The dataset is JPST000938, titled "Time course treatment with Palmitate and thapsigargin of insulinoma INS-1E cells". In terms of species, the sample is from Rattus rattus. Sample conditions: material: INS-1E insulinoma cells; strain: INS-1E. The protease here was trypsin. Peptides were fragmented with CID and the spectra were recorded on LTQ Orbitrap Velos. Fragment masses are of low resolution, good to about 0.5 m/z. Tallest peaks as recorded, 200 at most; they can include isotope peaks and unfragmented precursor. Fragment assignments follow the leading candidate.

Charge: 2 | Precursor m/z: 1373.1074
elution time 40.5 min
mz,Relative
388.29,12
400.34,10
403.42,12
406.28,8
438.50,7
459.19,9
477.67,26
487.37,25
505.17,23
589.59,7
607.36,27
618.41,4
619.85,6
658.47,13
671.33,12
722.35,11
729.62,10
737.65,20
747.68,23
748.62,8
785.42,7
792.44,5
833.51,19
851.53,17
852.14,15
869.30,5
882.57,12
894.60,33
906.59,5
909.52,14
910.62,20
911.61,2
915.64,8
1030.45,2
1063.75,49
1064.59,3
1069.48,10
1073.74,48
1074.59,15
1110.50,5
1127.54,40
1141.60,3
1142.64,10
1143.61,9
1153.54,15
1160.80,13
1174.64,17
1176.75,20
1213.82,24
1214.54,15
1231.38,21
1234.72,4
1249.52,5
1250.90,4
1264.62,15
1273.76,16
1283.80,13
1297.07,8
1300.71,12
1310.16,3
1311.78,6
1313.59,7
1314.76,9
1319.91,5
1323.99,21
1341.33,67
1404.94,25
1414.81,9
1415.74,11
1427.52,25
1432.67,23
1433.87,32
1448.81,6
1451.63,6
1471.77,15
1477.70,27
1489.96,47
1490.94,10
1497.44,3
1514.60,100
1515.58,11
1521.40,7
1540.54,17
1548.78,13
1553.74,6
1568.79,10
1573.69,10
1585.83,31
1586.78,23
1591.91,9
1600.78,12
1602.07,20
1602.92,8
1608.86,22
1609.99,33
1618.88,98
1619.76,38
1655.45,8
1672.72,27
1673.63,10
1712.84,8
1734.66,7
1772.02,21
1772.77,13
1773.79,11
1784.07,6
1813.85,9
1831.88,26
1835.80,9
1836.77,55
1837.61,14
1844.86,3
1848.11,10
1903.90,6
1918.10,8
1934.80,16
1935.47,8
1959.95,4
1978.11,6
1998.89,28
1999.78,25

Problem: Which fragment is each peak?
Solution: 671.33 y5, 915.64 y7 +ED, 1030.45 y8 +D, 1127.54 y9 +P, 1313.59 y11 +GE, 1427.52 y12 +N, 1514.60 y13 +S, 1585.83 y14 +A, 1672.72 y15 +S, 1835.80 y16 +Y, 1998.89 y17 +Y, 406.28 b1 +[iTRAQ8plex]-T, 618.41 b3 +VI, 747.68 b4 +E, 910.62 b5 +Y, 1073.74 b6 +Y, 1160.80 b7 +S, 1432.67 b10 +ASN, 1489.96 b11 +G, 1618.88 b12 +E, 1959.95 b15 +PDE, 1110.50 y9-17, 619.85 y10-18^2, 487.37 b2-18, 729.62 b4-18, 1142.64 b7-18, 1213.82 b8-18, 1300.71 b9-18, 1414.81 b10-18, 1415.74 b10-17, 1471.77 b11-18, 1600.78 b12-18, 1813.85 b14-17, 882.57 a5, 748.62 b4 13C, 911.61 b5 13C, 1074.59 b6 13C, 1143.61 b7-18 13C, 1490.94 b11 13C, 1515.58 y13 13C, 1586.78 y14 13C, 1619.76 b12 13C, 1673.63 y15 13C, 1999.78 y17 13C

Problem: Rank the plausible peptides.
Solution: [iTRAQ8plex]-TVIEYYSASNGEPDEDAYDM[Oxidation]R
Conf.: secure, 99%

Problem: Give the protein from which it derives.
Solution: N-alpha-acetyltransferase 20 (Naa20, F7FBG0, Rattus norvegicus), residues 143 to 163.